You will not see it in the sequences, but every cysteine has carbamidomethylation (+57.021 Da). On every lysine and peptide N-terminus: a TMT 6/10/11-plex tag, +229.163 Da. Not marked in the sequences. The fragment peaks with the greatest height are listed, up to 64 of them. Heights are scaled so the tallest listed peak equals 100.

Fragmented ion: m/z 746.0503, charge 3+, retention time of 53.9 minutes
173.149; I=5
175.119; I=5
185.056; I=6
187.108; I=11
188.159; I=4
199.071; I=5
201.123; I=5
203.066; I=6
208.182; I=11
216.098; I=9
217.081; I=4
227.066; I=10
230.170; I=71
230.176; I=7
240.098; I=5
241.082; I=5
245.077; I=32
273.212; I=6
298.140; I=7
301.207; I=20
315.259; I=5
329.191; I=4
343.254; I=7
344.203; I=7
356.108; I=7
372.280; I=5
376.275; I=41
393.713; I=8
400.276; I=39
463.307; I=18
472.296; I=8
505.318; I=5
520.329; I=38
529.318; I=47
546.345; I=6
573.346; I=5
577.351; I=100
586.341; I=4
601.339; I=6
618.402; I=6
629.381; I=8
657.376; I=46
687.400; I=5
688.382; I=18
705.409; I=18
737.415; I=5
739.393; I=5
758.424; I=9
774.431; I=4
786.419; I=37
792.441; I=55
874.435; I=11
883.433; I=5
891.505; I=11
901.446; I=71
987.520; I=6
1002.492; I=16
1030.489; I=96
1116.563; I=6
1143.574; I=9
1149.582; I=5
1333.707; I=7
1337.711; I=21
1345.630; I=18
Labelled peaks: {"y1 +K": 376.275, "y2 +S": 463.307, "y3 +G": 520.329, "y4 +G": 577.351, "y5 +Q": 705.409, "y6 +S": 792.441, "y7 +V": 891.505, "b1 +A": 301.207, "b2 +V": 400.276, "b3 +E": 529.318, "b4 +Q": 657.376, "b5 +E": 786.419, "b6 +D": 901.446, "b7 +E": 1030.489, "b8 +L": 1143.574, "b10 +SD": 1345.630, "y5-H2O": 687.400, "y5-NH3": 688.382, "y5-H2O(2+)": 344.203, "y6-H2O": 774.431, "b6-H2O": 883.433, "a1": 273.212, "a2": 372.280, "a4": 629.381, "a5": 758.424, "a7": 1002.492, "internal SD-H2O": 185.056, "internal VS": 187.108, "internal LS": 201.123, "internal SD": 203.066, "internal SQ": 216.098, "internal ED-CO": 217.081, "internal ED-H2O": 227.066, "internal ED": 245.077, "tag ion": 230.170}
Peptide: AVEQEDELSDVSQGGSK
Confidence in the match: 99%
Modifications: only the fixed ones
Error: +0.8 ppm
Matched intensity: 82%
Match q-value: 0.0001
Protein match: C-Jun-amino-terminal kinase-interacting protein 4 (SPAG9, O60271)
Residues: 257-273

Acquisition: The sample was prepared from Homo sapiens. Sample details: run type: fraction series; material: cells; fraction: 1. Peptides were generated by digestion with trypsin. Fragmentation was carried out by HCD, with Q Exactive HF as the instrument.